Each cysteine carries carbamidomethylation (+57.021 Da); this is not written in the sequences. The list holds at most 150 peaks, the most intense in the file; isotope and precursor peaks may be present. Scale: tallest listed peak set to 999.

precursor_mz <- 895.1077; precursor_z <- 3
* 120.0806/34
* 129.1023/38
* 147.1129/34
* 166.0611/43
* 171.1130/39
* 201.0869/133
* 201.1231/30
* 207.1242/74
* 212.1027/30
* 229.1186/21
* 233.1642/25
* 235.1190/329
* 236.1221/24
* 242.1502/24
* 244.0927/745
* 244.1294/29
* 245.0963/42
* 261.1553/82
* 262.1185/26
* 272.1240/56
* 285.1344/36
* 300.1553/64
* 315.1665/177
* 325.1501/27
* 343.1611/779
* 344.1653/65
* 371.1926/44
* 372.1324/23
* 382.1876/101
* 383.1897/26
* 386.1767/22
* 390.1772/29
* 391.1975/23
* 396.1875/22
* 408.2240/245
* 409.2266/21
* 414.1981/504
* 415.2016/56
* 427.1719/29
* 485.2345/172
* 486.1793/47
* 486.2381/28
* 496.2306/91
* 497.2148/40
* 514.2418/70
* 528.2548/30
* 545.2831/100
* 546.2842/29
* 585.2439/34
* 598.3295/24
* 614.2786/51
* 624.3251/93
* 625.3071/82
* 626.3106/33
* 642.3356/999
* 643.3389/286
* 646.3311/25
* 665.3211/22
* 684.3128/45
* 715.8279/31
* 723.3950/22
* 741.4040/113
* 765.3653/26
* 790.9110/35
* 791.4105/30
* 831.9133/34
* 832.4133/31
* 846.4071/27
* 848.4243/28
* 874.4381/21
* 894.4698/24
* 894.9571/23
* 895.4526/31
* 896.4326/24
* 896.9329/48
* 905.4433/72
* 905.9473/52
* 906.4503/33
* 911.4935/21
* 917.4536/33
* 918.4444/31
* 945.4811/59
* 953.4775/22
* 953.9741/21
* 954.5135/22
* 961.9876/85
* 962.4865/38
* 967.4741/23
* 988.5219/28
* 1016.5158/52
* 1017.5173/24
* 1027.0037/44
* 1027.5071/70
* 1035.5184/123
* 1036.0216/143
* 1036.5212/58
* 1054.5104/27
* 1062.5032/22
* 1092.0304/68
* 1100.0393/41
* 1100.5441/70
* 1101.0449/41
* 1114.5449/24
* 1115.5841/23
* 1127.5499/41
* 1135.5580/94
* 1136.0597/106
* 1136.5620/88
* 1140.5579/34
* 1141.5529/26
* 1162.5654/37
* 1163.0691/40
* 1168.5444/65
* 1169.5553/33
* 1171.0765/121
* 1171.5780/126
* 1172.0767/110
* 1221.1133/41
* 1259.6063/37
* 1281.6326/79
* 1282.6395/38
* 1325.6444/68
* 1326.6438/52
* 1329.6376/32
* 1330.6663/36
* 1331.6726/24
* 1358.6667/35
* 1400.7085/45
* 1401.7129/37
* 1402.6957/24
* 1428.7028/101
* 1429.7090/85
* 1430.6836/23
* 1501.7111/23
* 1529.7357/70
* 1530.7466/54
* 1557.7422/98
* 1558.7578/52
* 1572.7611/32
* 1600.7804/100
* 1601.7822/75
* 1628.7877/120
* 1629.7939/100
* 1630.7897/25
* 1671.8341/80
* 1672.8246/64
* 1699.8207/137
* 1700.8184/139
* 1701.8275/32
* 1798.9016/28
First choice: (+43.01)-AEVAAEFLNDRVPNCNVVPHFNK 99%
Mods: carbamylation on the N-terminus
Error: +1.5 ppm
Protein match: NEDD8-activating enzyme E1 catalytic subunit (UBA3, Q8TBC4)
Protein positions: 125-147
Species: Homo sapiens
Precursor neutral mass: 2682.301 Da
Stretches of unproven order: A1-E2, P13-N14, N16-V17
Marked peaks:
- 642.3356: y5
- 343.1611: b3
- 244.0927: b2
- 414.1981: b4
- 235.1190: int(PH)
- 643.3389: y5 iso1
- 408.2240: y3
- 315.1665: a3
- 485.2345: b5
- 1036.0216: y17++ iso1
- 201.0869: int(AE)
- 1171.5780: y20++ iso1
- 1035.5184: y17++
- 1171.0765: y20++
- 741.4040: y6
- 1172.0767: y20++ iso2
- 1136.0597: y19++ iso1
- 382.1876: int(PHF)
- 545.2831: y4
- 1135.5580: y19++
- 496.2306: int(PHFN)
- 1136.5620: y19++ iso2
- 961.9876: y16++
- 261.1553: y2
- 625.3071: y5-NH3
- 207.1242: int(PH-CO)
- 905.4433: y15++
- 1027.5071: y17-NH3++ iso1
- 1100.5441: y18++ iso1
- 1325.6444: y11
- 344.1653: b3 iso1
- 300.1553: int(EVA)
- 1036.5212: y17++ iso2
- 272.1240: int(AAE)
- 415.2016: b4 iso1
- 1326.6438: y11 iso1
- 905.9473: y15++ iso1
- 614.2786: b6
- 896.9329: y15-NH3++
- 486.1793: int(PNCN)
- 684.3128: int(PNCNVV)
- 1027.0037: y17-NH3++
- 371.1926: int(EVAA)
- 245.0963: b2 iso1
- 1100.0393: y18++
- 1101.0449: y18++ iso2
- 1163.0691: y20-NH3++ iso1
- 171.1130: int(VA)
- 129.1023: y1-H2O
- 962.4865: y16++ iso1
- 1259.6063: b11
- 1162.5654: y20-NH3++
- 285.1344: int(HF)
- 1330.6663: a12
- 1358.6667: b12
- 790.9110: y13++
- 585.2439: int(PNCNV)
- 147.1129: y1
- 120.0806: immonium F
- 906.4503: y15++ iso2
- 626.3106: y5-NH3 iso1
- 201.1231: int(EV-CO)
- 528.2548: y4-NH3
- 212.1027: int(PN)
- 791.4105: y13++ iso1
- 244.1294: y2-NH3
- 546.2842: y4 iso1
- 848.4243: y14++
- 486.2381: b5 iso1
- 325.1501: b3-H2O
- 262.1185: int(FN)
- 383.1897: int(PHF) iso1
- 242.1502: int(VAA)
- 1114.5449: y9
- 236.1221: int(PH) iso1
- 1331.6726: a12 iso1
- 391.1975: y3-NH3
- 372.1324: int(PNC)
- 954.5135: y8
- 386.1767: int(NDR)
- 396.1875: b4-H2O
- 229.1186: int(EV)
- 874.4381: b8
- 409.2266: y3 iso1

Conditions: Sample from Homo sapiens. Sample details: clinical group: histologically normal; time: adult; material: CD4+ T cells; extract: basic reversed-phase peptide fractionation; method: basic reversed-phase fractionation, LTQ Orbitrap Elite; fraction: 21. Protease used: trypsin. Fragmentation mode: HCD.